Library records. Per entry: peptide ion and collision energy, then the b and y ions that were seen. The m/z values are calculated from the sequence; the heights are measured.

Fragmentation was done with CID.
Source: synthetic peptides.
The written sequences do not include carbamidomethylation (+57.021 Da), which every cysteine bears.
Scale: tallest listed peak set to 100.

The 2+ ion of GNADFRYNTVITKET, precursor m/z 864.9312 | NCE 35
377.203 : 4 (y3)
412.688 : 3 (b7(2+))
453.251 : 1 (y8(2+))
478.251 : 10 (y4)
534.782 : 2 (y9(2+))
569.767 : 1 (b10(2+))
591.335 : 7 (y5)
626.309 : 10 (b11(2+))
661.305 : 5 (b6)
676.833 : 11 (b12(2+))
686.367 : 28 (y11(2+))
690.403 : 3 (y6)
740.881 : 6 (b13(2+))
743.880 : 3 (y12(2+))
779.399 : 3 (y13(2+))
791.451 : 6 (y7)
805.402 : 100 (b14(2+))
824.369 : 15 (b7)
836.420 : 5 (y14(2+))
938.411 : 3 (b8)
1039.459 : 6 (b9)
1068.557 : 4 (y9)
1138.528 : 34 (b10)
1224.658 : 2 (y10)
1251.612 : 60 (b11)
1352.659 : 19 (b12)
1480.754 : 3 (b13)

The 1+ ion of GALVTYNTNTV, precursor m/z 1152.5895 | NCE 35
434.225 : 4 (y4)
442.266 : 4 (b5)
548.267 : 8 (y5)
605.329 : 21 (b6)
711.331 : 13 (y6)
719.372 : 10 (b7)
812.378 : 38 (y7)
820.420 : 31 (b8)
911.447 : 17 (y8)
934.463 : 14 (b9)
1024.531 : 10 (y9)
1035.510 : 100 (b10)

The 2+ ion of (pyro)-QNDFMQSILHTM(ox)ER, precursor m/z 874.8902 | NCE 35
304.162 : 4 (y2)
341.109 : 15 (b3)
451.197 : 8 (y3)
458.239 : 2 (y7(2+))
488.178 : 100 (b4)
501.755 : 2 (y8(2+))
552.245 : 29 (y4)
565.785 : 4 (y9(2+))
599.271 : 7 (b10(2+))
619.218 : 45 (b5)
631.305 : 9 (y10(2+))
649.795 : 5 (b11(2+))
689.304 : 68 (y5)
704.839 : 31 (y11(2+))
723.313 : 2 (b12(2+))
747.277 : 17 (b6)
762.353 : 8 (y12(2+))
787.834 : 5 (b13(2+))
802.388 : 84 (y6)
819.374 : 3 (y13(2+))
834.309 : 92 (b7)
915.472 : 19 (y7)
947.393 : 3 (b8)
1002.504 : 51 (y8)
1060.477 : 5 (b9)
1130.562 : 23 (y9)
1197.536 : 26 (b10)
1261.603 : 5 (y10)
1298.583 : 10 (b11)
1445.619 : 4 (b12)
1574.661 : 11 (b13)

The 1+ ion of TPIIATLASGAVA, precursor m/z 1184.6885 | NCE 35
496.313 : 1 (b5)
710.445 : 2 (b7)
781.482 : 4 (b8)
868.514 : 4 (b9)
925.535 : 4 (b10)
996.572 : 43 (b11)
1095.641 : 100 (b12)

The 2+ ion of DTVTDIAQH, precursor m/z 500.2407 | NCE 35
156.077 : 7 (y1)
217.082 : 18 (b2)
284.135 : 3 (y2)
316.150 : 11 (b3)
342.669 : 2 (y6(2+))
355.172 : 32 (y3)
392.203 : 24 (y7(2+))
417.198 : 18 (b4)
442.727 : 4 (y8(2+))
468.257 : 33 (y4)
532.225 : 6 (b5)
583.283 : 32 (y5)
645.309 : 17 (b6)
684.331 : 100 (y6)
716.346 : 5 (b7)
783.400 : 42 (y7)
844.405 : 11 (b8)

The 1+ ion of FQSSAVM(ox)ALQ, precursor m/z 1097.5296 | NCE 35
363.166 : 1 (b3)
478.233 : 21 (y4)
577.301 : 9 (y5)
620.304 : 5 (b6)
648.339 : 5 (y6)
735.371 : 6 (y7)
767.339 : 10 (b7)
822.403 : 14 (y8)
838.376 : 24 (b8)
950.461 : 1 (y9)
951.460 : 100 (b9)

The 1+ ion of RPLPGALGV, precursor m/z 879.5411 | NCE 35
254.161 : 11 (b2)
367.245 : 9 (b3)
464.298 : 2 (b4)
513.303 : 100 (y6)
521.319 : 21 (b5)
592.357 : 10 (b6)
626.387 : 24 (y7)
705.441 : 16 (b7)
723.440 : 28 (y8)
762.462 : 69 (b8)

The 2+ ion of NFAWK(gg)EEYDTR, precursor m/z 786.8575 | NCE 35
262.119 : 22 (b2)
276.167 : 68 (y2)
333.156 : 46 (b3)
381.190 : 1 (b5(2+))
391.194 : 17 (y3)
406.675 : 1 (y6(2+))
445.711 : 2 (b6(2+))
510.233 : 2 (b7(2+))
519.235 : 15 (b4)
527.744 : 13 (y7(2+))
554.257 : 34 (y4)
591.764 : 2 (b8(2+))
620.783 : 45 (y8(2+))
649.278 : 2 (b9(2+))
656.302 : 82 (y9(2+))
683.299 : 41 (y5)
699.802 : 12 (b10(2+))
729.836 : 96 (y10(2+))
761.373 : 37 (b5)
812.342 : 100 (y6)
890.416 : 14 (b6)
1019.458 : 25 (b7)
1054.480 : 98 (y7)
1182.521 : 14 (b8)
1240.559 : 68 (y8)
1297.548 : 52 (b9)
1311.596 : 32 (y9)
1398.596 : 9 (b10)

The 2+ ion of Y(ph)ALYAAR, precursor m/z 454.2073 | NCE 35
175.119 : 12 (y1)
246.156 : 27 (y2)
315.074 : 35 (b2)
317.193 : 77 (y3)
428.158 : 66 (b3)
480.257 : 100 (y4)
591.221 : 44 (b4)
593.341 : 49 (y5)
662.259 : 25 (b5)
664.378 : 2 (y6)
733.296 : 20 (b6)